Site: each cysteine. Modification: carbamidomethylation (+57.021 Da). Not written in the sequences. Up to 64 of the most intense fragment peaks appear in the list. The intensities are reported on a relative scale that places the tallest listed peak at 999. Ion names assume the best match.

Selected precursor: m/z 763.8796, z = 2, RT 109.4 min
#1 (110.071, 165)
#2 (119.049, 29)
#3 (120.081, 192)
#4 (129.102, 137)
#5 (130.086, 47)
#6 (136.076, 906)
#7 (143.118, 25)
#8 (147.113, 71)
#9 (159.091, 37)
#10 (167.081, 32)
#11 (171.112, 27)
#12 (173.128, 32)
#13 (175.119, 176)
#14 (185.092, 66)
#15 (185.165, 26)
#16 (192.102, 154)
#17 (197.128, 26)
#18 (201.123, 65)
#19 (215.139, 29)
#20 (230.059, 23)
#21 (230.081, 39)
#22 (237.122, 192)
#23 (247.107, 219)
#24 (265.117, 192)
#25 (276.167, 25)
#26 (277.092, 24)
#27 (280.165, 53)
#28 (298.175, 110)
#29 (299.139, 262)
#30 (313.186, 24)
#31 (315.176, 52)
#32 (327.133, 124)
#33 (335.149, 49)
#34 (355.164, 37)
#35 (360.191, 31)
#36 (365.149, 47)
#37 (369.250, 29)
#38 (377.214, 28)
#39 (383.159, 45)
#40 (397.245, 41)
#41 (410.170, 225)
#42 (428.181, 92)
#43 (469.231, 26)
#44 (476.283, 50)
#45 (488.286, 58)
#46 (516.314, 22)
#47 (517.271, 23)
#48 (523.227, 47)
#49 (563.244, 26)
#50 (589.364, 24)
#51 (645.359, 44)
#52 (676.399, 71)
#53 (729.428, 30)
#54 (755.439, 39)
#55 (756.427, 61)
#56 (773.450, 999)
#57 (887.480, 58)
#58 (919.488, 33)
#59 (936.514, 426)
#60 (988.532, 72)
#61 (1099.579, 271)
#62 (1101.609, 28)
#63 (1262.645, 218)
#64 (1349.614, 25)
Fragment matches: 175.12 [y1+], 276.17 [y2+], 377.21 [y3+], 476.28 [y4+], 589.36 [y5+], 676.40 [y6+], 773.45 [y7+], 936.51 [y8+], 1099.58 [y9+], 1262.65 [y10+], 265.12 [b2+], 428.18 [b3+], 360.19 [y3-NH3+], 755.44 [y7-H2O+], 756.43 [y7-NH3+], 919.49 [y8-NH3+], 247.11 [b2-H2O+], 410.17 [b3-H2O+], 237.12 [a2+], 167.08 [int. PS-H2O], 173.13 [int. SI-CO], 185.09 [int. PS], 201.12 [int. SI], 280.17 [int. PSI-H2O], 298.18 [int. PSI], 299.14 [int. YY-CO], 327.13 [int. YY], 397.25 [int. PSIV], 136.08 [immonium Y]
Candidate: YTYYYPSIVTTR [99%]
PTMs: none
Monoisotopic mass: 1525.7453 Da
Mass error: -0.4 ppm
Cleavages seen: 10 of 11
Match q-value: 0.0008
Observed mass: 1525.745 Da
Order not shown by the fragments: Y1-T2

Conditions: Organism of origin: Schistosoma mansoni. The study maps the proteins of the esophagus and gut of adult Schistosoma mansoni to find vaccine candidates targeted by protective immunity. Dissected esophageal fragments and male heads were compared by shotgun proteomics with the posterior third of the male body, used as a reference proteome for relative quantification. Experimental condition: material: male posterior third (back end); time: adult, 45 days after mouse infection; sex: male. Proteolysis: trypsin.